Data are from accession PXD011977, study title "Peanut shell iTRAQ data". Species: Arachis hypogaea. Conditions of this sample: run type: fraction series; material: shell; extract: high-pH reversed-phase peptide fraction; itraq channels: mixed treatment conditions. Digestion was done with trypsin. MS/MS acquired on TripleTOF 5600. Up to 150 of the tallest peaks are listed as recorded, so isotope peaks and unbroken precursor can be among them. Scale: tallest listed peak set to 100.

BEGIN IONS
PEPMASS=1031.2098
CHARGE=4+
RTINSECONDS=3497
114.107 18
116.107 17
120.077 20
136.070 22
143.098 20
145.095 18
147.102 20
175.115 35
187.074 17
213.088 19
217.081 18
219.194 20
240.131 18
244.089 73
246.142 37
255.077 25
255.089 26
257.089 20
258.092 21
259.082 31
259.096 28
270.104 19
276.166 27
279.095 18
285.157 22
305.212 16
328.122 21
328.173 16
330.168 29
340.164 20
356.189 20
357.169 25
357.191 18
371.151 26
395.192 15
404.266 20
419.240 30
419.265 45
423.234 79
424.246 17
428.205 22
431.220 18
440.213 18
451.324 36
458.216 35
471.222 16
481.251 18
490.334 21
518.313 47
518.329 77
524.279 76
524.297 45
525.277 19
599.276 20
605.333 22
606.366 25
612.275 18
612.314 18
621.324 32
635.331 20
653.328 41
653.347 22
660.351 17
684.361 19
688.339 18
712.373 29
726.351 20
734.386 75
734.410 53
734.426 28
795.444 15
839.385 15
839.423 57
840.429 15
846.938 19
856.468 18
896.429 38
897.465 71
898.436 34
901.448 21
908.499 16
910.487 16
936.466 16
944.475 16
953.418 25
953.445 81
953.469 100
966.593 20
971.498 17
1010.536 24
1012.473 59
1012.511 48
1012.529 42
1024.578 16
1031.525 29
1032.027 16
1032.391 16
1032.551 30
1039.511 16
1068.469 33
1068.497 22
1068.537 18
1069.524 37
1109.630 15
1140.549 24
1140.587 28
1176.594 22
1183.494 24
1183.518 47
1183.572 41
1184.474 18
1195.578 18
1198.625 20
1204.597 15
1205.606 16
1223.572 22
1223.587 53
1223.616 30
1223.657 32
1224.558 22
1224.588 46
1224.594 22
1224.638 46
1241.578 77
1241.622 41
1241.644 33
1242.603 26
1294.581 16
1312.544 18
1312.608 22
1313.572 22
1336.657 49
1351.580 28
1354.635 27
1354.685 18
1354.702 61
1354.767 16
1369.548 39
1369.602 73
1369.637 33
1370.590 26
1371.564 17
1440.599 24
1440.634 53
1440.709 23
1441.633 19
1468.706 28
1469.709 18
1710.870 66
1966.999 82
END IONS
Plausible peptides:
  (+304.21)-NVSEYDQTIDQLAQGVADTTLDAGEDDGGWETFTR [99%]
Precursor error: -20.1 ppm; Bonds covered: 20 of 34; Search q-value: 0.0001; Taxon: Arachis hypogaea; Precursor neutral mass: 4120.810 Da; Stretches of unproven order: N1-V2, S3-E4, D10-L12, A13-G15, V16-D22, G29-W30, T34-R35
Interpreted peaks:
276.166  y2
423.234  y3
524.279  y4
653.328  y5
896.429  y7
953.445  y8
1068.469  y9
1183.494  y10
1312.544  y11
1369.548  y12
1440.599  y13
518.329  b2
734.410  b4
897.465  b5
1012.473  b6
1140.549  b7
1241.578  b8
1354.685  b9
1710.870  b12
1966.999  b15
1351.580  y12-H2O
1223.587  b8-H2O
1224.558  b8-NH3
1336.657  b9-H2O
490.334  a2
285.157  internal QGV
330.168  internal TID
356.189  internal AQGV
305.212  intact tag
114.107  reporter ion
116.107  reporter ion
525.277  y4 iso1